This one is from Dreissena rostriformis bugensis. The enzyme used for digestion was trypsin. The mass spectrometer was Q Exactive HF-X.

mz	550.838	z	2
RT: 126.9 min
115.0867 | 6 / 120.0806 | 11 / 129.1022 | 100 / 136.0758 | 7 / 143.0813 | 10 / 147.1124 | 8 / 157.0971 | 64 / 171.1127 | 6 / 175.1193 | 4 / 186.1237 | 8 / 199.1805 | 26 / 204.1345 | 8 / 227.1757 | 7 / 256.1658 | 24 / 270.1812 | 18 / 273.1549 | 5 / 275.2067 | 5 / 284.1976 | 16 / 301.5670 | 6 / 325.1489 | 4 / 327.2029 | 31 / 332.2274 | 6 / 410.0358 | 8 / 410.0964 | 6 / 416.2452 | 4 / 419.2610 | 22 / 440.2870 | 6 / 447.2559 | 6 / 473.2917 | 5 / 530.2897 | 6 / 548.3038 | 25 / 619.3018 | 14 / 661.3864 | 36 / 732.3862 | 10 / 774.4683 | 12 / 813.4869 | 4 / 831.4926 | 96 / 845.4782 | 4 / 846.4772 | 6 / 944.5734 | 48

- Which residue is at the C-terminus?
  Lysine, K.

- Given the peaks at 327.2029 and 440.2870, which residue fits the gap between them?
  Between the peaks lies a gap of 113.0841, matching leucine or isoleucine (L/I), for which the residue mass is 113.0841.

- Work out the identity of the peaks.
  147.1124 [y1], 275.2067 [y2], 332.2274 [y3], 419.2610 [y4], 548.3038 [y5], 661.3864 [y6], 774.4683 [y7], 831.4926 [y8], 416.2452 [y8 2+], 944.5734 [y9], 157.0971 [b1], 270.1812 [b2], 327.2029 [b3], 440.2870 [b4], 530.2897 [y5-H2O], 813.4869 [y8-H2O], 129.1022 [a1], 171.1127 [int(LG)], 186.1237 [int(GK)], 199.1805 [int(LI-CO)], 227.1757 [int(LI)], 273.1549 [int(SGK)], 284.1976 [int(LGL)]

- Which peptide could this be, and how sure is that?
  {"(carb)-ILGLIESGKK": 0.90}

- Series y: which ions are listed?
  y1, y2, y3, y4, y5, y6, y7, y8 and y9.

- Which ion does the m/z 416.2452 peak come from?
  Identity of m/z 416.2452: y8 2+ - the last 8 residues (GLIESGKK), charge 2+.

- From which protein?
  Omega-crystallin (DPMN_137936, A0A9D4G6D6, Dreissena polymorpha), residues 345 to 354.

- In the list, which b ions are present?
  b1, b2, b3 and b4.